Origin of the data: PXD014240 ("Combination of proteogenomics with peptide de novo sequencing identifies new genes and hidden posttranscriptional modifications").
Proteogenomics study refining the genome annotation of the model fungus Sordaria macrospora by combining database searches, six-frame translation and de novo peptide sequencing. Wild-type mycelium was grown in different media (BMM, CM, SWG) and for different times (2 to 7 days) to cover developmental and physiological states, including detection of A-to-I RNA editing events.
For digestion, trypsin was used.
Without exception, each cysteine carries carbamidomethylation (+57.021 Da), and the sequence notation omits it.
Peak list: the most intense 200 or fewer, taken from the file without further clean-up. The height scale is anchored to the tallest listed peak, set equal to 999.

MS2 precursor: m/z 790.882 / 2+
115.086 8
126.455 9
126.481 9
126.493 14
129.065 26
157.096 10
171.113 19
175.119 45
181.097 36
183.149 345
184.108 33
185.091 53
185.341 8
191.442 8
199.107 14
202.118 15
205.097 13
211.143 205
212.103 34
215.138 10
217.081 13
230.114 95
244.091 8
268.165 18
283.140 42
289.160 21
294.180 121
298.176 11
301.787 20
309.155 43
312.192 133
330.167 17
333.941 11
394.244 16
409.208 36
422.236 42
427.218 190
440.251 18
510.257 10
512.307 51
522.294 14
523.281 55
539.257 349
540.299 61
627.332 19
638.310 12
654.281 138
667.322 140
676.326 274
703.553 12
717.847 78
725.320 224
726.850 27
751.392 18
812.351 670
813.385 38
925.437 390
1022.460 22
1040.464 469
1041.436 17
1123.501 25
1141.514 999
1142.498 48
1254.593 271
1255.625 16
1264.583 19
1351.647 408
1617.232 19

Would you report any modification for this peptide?
No, nothing to report.

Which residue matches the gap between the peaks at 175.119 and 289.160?
Gap: 114.041 | Match: asparagine (N) | Residue mass: 114.043

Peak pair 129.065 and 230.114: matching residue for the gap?
It works out to 101.049, which fits threonine (T) (residue mass 101.048).

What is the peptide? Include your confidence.
GATPLTDLSADSYNR
Certainty: 0.99

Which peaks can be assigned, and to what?
y1 at 175.12, y2 at 289.16, y4 at 539.26, y5 at 654.28, y6 at 725.32, y7 at 812.35, y8 at 925.44, y9 at 1040.46, y10 at 1141.51, y11 at 1254.59, y12 at 1351.65, y12^2 at 676.33, y13^2 at 726.85, b2 at 129.07, b3 at 230.11, b5 at 440.25, y9-H2O at 1022.46, y10-H2O at 1123.50, y12-H2O^2 at 667.32, y13-H2O^2 at 717.85, b3-H2O at 212.10, b4-H2O at 309.16, b5-H2O at 422.24, b6-H2O at 523.28, b7-H2O at 638.31, b8-H2O at 751.39, a3 at 202.12, TP-CO internal at 171.11, TP-H2O internal at 181.10, PL-CO internal at 183.15, TP internal at 199.11, PL internal at 211.14, LT internal at 215.14, TD internal at 217.08, TPL-H2O internal at 294.18, TPL internal at 312.19, LTD internal at 330.17, PLTD internal at 427.22, PLTDL internal at 540.30, PLTDLS internal at 627.33

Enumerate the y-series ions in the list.
y1, y2, y4, y5, y6, y7, y8, y9, y10, y11, y12 and y13.

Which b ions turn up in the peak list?
b2, b3 and b5.